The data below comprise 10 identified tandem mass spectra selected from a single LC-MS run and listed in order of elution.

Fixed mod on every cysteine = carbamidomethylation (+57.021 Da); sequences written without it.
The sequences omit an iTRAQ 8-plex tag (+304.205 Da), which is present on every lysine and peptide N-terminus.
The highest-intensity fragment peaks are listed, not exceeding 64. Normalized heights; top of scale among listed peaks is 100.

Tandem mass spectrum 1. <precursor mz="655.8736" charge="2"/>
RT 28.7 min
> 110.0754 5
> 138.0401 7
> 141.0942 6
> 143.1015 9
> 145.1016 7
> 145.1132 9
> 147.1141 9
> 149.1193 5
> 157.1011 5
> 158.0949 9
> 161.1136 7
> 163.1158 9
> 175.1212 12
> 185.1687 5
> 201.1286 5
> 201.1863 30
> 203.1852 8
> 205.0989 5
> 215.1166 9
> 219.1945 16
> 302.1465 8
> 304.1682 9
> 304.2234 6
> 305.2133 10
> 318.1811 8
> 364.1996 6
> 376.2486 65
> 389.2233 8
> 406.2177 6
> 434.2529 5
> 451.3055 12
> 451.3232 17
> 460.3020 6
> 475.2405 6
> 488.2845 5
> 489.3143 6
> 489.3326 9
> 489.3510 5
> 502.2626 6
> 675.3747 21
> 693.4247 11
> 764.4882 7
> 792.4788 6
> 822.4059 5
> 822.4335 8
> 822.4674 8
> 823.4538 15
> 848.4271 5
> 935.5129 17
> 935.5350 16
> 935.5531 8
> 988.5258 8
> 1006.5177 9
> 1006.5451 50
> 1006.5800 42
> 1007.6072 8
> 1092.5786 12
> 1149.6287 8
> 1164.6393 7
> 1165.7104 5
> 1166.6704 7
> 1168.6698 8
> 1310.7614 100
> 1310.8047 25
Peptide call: ALFGVISSGR
Reliability: very strong
Runners-up: none found
Elemental formula: C52[13C]7H99N16[15N]O16 | Observed mass: 1309.733 Da
Ions assigned: precursor (1310.7614), b1 (376.2486), y7 (675.3747), y9 (935.5350), y1 (175.1212), b4 (693.4247), intact tag (305.2133), b2 (489.3326), y1-NH3 (158.0949), y2-NH3 (215.1166), y8 (822.4335), y3-NH3 (302.1465), int. LFG (318.1811), b5 (792.4788), y5-NH3 (502.2626)

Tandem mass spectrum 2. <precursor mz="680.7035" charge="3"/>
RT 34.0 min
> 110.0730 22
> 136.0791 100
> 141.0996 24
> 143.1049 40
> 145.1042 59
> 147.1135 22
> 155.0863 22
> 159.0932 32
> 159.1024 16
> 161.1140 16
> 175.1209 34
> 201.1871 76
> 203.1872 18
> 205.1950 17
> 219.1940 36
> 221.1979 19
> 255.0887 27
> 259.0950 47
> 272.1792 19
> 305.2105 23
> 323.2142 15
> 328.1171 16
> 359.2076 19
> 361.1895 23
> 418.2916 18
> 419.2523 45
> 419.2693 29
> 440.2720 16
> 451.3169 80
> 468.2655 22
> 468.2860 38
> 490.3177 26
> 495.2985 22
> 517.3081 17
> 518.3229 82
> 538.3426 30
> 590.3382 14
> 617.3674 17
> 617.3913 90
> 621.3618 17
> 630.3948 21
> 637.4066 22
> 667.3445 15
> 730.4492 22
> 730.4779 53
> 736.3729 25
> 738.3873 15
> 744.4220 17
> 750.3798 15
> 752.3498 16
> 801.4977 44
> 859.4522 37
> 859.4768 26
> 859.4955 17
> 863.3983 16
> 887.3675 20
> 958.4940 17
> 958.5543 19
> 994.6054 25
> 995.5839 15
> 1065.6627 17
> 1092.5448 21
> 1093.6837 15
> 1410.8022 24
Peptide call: NVVIAFPDDGAWK
Reliability: very strong
Runners-up: none found
Elemental formula: C81[13C]14H146N22[15N]2O25 | Observed mass: 2039.089 Da
Ions assigned: b3 (617.3913), b2 (518.3229), y1 (451.3169), b4 (730.4779), b1 (419.2523), b5 (801.4977), W immonium (159.0932), intact tag (305.2105), y2 (637.4066), y7 (1092.5448)

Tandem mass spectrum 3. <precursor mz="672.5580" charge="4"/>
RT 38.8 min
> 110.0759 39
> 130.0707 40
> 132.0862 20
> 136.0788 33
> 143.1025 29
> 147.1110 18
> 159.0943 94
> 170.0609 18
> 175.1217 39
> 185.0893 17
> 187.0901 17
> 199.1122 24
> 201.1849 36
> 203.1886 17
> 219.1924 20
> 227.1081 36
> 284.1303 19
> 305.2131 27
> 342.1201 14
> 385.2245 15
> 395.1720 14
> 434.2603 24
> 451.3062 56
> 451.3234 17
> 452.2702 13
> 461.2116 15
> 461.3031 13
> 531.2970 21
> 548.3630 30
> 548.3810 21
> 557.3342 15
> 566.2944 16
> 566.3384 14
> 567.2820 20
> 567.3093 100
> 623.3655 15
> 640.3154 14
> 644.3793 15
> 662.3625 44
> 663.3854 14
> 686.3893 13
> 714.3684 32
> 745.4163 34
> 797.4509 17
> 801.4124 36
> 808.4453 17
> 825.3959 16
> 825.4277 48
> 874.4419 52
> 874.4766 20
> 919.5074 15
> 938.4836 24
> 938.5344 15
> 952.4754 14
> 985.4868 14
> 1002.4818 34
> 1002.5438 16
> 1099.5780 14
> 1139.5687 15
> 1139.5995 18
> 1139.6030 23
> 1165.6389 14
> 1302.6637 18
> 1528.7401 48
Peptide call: FDFSWGDPEYHQETLENLR
Reliability: very strong
Runners-up: none found
Elemental formula: C115[13C]7H171N30[15N]O38 | Observed mass: 2686.203 Da
Ions assigned: b2 (567.3093), W immonium (159.0943), y12 (1528.7401), y1 (175.1217), b4 (801.4124), y6 (745.4163), b3 (714.3684), intact tag (305.2131), y4 (531.2970), y7 (874.4766), y10 (1302.6637), y3-NH3 (385.2245), y9 (1139.5687), y5 (644.3793), int. HQE (395.1720), y8-NH3 (985.4868), a3 (686.3893)

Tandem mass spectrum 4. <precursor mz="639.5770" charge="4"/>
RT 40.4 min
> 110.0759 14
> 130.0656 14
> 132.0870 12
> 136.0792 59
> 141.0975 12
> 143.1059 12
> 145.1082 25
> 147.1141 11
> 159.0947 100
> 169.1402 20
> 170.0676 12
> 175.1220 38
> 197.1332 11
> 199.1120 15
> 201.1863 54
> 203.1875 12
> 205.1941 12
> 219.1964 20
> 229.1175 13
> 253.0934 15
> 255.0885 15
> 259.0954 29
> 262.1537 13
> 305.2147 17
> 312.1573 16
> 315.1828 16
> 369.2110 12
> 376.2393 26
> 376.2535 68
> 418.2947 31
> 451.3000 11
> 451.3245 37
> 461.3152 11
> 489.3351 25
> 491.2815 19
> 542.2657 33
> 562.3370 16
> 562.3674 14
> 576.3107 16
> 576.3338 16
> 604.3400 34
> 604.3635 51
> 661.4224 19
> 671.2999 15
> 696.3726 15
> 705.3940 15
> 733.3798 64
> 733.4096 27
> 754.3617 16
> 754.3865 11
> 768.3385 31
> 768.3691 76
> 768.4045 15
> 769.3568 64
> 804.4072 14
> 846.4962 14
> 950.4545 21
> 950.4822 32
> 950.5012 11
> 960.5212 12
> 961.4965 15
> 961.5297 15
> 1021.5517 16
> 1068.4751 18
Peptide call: ISGVESSGLTVDGVPVDSYLTR
Reliability: strong
Runners-up: none found
Elemental formula: C104[13C]7H183N28[15N]O39 | Observed mass: 2554.279 Da
Ions assigned: Y immonium (136.0792), y1 (175.1220), b1 (418.2947), b4 (661.4224), intact tag (305.2147), y6 (754.3617), b8 (1021.5517), y8 (950.5012)
Apparently also in the isolation window: AIDEINWPEGFYR, 3+, precursor 638.64. Ions: b2 (489.3351), b3 (604.3635), b4 (733.4096), y6 (768.3691), b5 (846.4962)

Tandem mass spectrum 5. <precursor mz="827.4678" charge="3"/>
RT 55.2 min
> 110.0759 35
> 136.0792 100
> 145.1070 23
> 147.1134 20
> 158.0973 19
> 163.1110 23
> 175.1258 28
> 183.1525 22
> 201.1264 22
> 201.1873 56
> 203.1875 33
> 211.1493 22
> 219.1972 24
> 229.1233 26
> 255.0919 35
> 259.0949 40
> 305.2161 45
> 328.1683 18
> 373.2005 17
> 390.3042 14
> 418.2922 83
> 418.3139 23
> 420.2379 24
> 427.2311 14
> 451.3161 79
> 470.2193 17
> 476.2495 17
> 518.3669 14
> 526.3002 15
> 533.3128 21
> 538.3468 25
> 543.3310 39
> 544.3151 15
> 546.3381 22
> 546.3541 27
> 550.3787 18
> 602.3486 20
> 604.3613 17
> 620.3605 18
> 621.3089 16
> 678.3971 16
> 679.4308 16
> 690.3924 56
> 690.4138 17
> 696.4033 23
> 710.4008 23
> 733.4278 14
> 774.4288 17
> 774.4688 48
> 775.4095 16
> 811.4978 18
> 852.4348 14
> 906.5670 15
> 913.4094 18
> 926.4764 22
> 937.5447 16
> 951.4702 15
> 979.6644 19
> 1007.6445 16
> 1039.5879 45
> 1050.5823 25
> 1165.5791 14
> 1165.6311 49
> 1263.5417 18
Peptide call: LQLDYLDLYLVHFPVATR
Reliability: strong
Runners-up: none found
Elemental formula: C111[13C]7H182N27[15N]O30 | Observed mass: 2479.382 Da
Ions assigned: b1 (418.2922), y6 (690.3924), b7 (1165.6311), b4 (774.4688), y9 (1039.5879), y5 (543.3310), b2 (546.3541), b5 (937.5447), y5-NH3 (526.3002), a2 (518.3669), a1 (390.3042)

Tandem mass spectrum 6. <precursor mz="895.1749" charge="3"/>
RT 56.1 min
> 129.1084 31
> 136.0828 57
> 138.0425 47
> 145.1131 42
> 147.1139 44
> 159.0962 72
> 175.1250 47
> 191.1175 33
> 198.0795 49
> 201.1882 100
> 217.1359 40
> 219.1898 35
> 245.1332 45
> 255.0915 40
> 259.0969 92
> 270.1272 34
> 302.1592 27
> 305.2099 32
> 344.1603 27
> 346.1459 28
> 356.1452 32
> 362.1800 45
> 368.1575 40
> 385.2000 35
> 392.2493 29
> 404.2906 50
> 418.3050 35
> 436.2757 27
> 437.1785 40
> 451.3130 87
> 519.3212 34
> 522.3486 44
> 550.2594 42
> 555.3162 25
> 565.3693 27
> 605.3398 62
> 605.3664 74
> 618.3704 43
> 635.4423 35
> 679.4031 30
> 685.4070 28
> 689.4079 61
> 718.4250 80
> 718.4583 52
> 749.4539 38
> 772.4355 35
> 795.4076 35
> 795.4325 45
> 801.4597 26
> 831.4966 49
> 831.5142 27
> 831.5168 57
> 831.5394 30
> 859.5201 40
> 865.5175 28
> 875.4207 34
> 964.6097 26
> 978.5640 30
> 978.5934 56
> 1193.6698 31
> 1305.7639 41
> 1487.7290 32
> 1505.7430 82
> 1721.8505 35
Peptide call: VSNIIFVDLPFGTGFSYAK
Reliability: strong
Runners-up: none found
Elemental formula: C114[13C]14H195N27[15N]2O33 | Observed mass: 2682.503 Da
Ions assigned: y1 (451.3130), b4 (718.4250), b3 (605.3664), b5 (831.5168), b6 (978.5934), y2 (522.3486), b9 (1305.7639), y4 (772.4355), y12-NH3++ (795.4076), intact tag (305.2099), y3 (685.4070)

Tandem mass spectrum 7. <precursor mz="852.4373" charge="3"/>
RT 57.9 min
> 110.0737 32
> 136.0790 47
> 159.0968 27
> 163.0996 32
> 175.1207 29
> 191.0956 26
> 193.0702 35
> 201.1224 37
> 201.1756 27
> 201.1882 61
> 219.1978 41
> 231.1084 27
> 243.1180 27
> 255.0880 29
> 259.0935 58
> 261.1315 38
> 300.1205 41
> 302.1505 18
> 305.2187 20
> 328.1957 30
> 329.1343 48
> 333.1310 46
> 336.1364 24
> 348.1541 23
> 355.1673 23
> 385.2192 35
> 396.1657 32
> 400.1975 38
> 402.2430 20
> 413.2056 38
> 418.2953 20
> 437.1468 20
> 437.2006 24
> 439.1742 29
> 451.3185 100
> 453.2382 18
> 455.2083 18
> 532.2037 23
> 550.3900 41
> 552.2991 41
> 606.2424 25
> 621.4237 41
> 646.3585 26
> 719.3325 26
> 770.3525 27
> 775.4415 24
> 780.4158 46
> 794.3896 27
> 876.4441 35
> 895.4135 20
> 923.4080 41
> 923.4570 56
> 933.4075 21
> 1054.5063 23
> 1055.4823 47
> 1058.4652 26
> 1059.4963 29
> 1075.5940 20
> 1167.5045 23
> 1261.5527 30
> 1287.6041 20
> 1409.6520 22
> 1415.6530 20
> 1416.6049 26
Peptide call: MTQEEMLLEAAQTEIMNLR
Reliability: strong
Runners-up: none found
Elemental formula: C100[13C]7H183N28[15N]O36S3 | Observed mass: 2554.290 Da
Ions assigned: b5 (923.4570), y3-NH3 (385.2192), y7 (876.4441), y1 (175.1207), b4 (794.3896), y5 (646.3585), b9 (1409.6520), y3 (402.2430)

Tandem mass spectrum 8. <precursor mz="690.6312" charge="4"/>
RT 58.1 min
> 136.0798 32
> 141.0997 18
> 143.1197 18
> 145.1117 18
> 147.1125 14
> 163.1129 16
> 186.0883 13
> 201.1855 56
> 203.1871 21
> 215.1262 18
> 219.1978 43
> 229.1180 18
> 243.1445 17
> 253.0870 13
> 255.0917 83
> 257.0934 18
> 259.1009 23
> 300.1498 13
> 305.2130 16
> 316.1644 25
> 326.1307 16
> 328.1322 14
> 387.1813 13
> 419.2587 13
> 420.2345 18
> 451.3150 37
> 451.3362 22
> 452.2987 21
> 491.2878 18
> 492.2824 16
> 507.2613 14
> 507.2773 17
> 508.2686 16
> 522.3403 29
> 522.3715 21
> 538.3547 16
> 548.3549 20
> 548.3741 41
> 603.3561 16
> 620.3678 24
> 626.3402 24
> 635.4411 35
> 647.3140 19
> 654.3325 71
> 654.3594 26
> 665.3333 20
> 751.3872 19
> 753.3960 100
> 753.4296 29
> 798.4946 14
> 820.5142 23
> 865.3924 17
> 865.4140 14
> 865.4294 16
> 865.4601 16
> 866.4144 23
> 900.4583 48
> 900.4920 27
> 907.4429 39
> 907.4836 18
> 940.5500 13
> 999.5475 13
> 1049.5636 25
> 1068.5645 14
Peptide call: GEYVFVSAASGAVGQLVGQLAK
Reliability: strong
Runners-up: none found
Elemental formula: C111[13C]14H203N31[15N]2O36 | Observed mass: 2758.496 Da
Ions assigned: b4 (753.3960), b3 (654.3325), y1 (451.3150), y3 (635.4411), b5 (900.4920), a3 (626.3402), y5 (820.5142), intact tag (305.2130), b7-H2O (1068.5645), b6 (999.5475)

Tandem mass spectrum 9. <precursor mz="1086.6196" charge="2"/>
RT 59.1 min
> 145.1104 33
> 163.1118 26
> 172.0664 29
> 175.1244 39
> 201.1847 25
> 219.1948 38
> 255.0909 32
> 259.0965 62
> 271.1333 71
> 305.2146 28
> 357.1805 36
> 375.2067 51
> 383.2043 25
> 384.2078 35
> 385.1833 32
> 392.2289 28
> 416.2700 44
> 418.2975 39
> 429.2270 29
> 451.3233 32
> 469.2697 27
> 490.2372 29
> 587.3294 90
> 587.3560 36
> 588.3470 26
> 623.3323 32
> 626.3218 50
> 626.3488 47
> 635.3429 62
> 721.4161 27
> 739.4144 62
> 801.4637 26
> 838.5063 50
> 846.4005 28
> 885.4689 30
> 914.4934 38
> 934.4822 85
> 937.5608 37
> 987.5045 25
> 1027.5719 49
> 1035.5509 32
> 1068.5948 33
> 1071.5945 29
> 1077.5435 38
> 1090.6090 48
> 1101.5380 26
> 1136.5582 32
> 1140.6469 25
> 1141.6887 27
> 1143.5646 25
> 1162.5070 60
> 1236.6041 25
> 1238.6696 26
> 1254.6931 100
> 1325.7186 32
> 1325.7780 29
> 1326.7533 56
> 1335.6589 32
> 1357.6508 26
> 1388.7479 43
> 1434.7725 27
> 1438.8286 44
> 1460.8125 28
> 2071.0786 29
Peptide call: SFSLVVVSDALDYLSPR
Reliability: strong
Runners-up: none found
Elemental formula: C92[13C]7H158N23[15N]O30 | Observed mass: 2171.225 Da
Ions assigned: y8 (934.4822), y5 (635.3429), b4 (739.4144), b5 (838.5063), b3 (626.3488), b6 (937.5608), y10 (1136.5582), b4-H2O (721.4161), b9 (1238.6696)

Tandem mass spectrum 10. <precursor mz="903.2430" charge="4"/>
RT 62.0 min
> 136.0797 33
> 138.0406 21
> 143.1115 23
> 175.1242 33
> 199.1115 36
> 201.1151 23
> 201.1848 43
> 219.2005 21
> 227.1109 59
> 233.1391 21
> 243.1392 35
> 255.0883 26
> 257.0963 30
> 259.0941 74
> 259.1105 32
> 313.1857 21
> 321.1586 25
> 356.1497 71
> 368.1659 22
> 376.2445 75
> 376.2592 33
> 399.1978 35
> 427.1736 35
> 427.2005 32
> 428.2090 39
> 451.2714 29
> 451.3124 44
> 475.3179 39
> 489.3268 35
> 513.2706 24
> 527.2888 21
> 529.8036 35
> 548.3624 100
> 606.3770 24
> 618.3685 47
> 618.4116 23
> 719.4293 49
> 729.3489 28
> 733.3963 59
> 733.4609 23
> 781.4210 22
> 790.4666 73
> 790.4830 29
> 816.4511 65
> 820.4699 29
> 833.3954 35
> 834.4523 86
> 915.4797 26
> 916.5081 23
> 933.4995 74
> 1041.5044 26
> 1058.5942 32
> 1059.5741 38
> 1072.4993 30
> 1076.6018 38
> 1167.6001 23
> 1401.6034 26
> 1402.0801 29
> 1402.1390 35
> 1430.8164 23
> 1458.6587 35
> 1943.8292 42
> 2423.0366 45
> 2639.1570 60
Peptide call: AVMLAAQSIQLGLNDVVVAGGMESMSNAPK
Reliability: strong
Runners-up: none found
Elemental formula: C141[13C]14H265N41[15N]2O48S3 | Observed mass: 3608.943 Da
Ions assigned: y2 (548.3624), b1 (376.2445), y6-H2O (933.4995), b4 (719.4293), y1 (451.3124), int. NDVV (428.2090), b2 (475.3179), b8 (1076.6018), b8-NH3 (1059.5741), b8-H2O (1058.5942), b5 (790.4830), y5 (820.4699), y4 (733.4609), y8 (1167.6001), b11 (1430.8164)

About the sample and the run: The biological material was derived from Arachis hypogaea. The sample: run type: fraction series; material: shell; extract: high-pH reversed-phase peptide fraction; itraq channels: mixed treatment conditions. Enzyme: trypsin. Instrument for these spectra: TripleTOF 5600.